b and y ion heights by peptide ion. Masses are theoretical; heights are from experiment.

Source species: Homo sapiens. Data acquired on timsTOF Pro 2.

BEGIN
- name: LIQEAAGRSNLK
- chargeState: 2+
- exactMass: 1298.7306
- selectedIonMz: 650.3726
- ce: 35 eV
mass         rel_int      assignment
======================================
355.234      46           b3
374.240      30           y3
461.272      6            y4
484.277      45           b4
555.314      29           b5
674.394      53           y6
745.432      32           y7
816.469      100          y8
839.473      30           b8
945.511      58           y9
1040.548     4            b10
1073.570     37           y10
1153.632     35           b11
1186.654     5            y11
END

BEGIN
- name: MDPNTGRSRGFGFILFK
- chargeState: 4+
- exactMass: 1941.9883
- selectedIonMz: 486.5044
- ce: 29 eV
mass         rel_int      assignment
======================================
247.075      53           b2
294.181      100          y2
407.265      75           y3
520.349      39           y4
638.796      25           b12++
664.385      5            y11++
667.418      43           y5
712.330      48           b13++
724.439      40           y6
743.420      67           y13++
768.872      49           b14++
800.441      64           y14++
END

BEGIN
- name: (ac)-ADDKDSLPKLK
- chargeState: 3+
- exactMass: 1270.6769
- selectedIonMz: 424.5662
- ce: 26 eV
mass         rel_int      assignment
======================================
388.292      58           y3
485.345      100          y4
579.822      59           y10++
587.231      55           b5
674.263      25           b6
800.488      64           y7
END

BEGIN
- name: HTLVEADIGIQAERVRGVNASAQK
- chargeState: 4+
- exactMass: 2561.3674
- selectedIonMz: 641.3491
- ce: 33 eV
mass         rel_int      assignment
======================================
239.114      56           b2
275.171      36           y2
346.208      64           y3
352.198      66           b3
433.241      68           y4
440.232      64           b8++
451.266      72           b4
580.309      80           b5
593.344      51           y11++
618.321      60           y6
651.346      7            b6
693.384      65           y13++
757.413      100          y14++
766.373      57           b7
767.405      55           b14++
842.466      51           y16++
879.457      49           b8
899.008      74           y17++
930.512      67           y9
936.479      54           b9
956.522      60           y18++
992.040      54           y19++
1030.056     53           b19++
1049.563     53           b10
1056.561     86           y20++
1106.096     48           y21++
1377.701     34           b13
END

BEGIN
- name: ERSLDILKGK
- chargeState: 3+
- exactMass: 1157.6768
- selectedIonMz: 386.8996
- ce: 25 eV
mass         rel_int      assignment
======================================
286.151      26           b2
332.229      28           y3
373.183      27           b3
445.313      35           y4
486.267      39           b4
515.324      42           y9++
558.397      36           y5
601.294      100          b5
673.424      28           y6
714.378      27           b6
827.462      12           b7
END

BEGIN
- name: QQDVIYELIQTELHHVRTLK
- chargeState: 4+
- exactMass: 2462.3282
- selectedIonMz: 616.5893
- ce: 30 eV
mass         rel_int      assignment
======================================
471.220      29           b4
517.346      30           y4
566.833      47           y9++
584.304      42           b5
617.357      100          y10++
681.386      64           y11++
737.928      37           y12++
747.367      25           b6
753.473      19           y6
794.470      43           y13++
858.991      42           y14++
876.410      65           b7
890.532      14           y7
940.523      35           y15++
989.494      23           b8
997.065      52           y16++
1132.659     33           y9
END